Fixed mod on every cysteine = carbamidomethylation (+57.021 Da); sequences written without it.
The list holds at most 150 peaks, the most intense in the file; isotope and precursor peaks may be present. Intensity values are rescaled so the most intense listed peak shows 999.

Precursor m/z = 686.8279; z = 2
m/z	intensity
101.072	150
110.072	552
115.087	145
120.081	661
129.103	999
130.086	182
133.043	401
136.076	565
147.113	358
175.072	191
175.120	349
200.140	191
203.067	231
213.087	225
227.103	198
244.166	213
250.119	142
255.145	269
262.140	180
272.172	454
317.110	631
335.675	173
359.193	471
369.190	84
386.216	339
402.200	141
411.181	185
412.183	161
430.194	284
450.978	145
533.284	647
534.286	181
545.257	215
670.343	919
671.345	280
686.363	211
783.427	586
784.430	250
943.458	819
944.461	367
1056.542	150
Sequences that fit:
1) SDNLCLHFNPR	0.99
Modified residues: only the fixed ones | Elemental formula: C58H89N19O18S | Monoisotopic mass: 1371.6354 Da | Error: +4.3 ppm | Bonds covered: 9 of 10 | Neutral mass: 1371.641 Da | Termini: one end was not made by the enzyme | Stretches of unproven order: S1-D2
Ions assigned: 110.072: Imm-H | 120.081: Imm-F | 133.043: Imm-C(cam) | 175.072: a2+ | 175.120: y1+ | 203.067: b2+ | 255.145: y2-NH3+ | 272.172: y2+ | 317.110: b3+ | 335.675: y5++ | 369.190: y3-NH3+ | 386.216: y3+ | 402.200: a4+ | 411.181: int. CLH | 430.194: b4+ | 533.284: y4+ | 534.286: y4+ iso1 | 670.343: y5+ | 671.345: y5+ iso1 | 783.427: y6+ | 784.430: y6+ iso1 | 943.458: y7+ | 944.461: y7+ iso1 | 1056.542: y8+

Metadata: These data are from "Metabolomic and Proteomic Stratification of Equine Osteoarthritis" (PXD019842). The sample is from Equus caballus. The sample: material: synovial fluid; extract: ProteoMiner depleted. Protease used: trypsin. What were the spectra measured on? Q Exactive.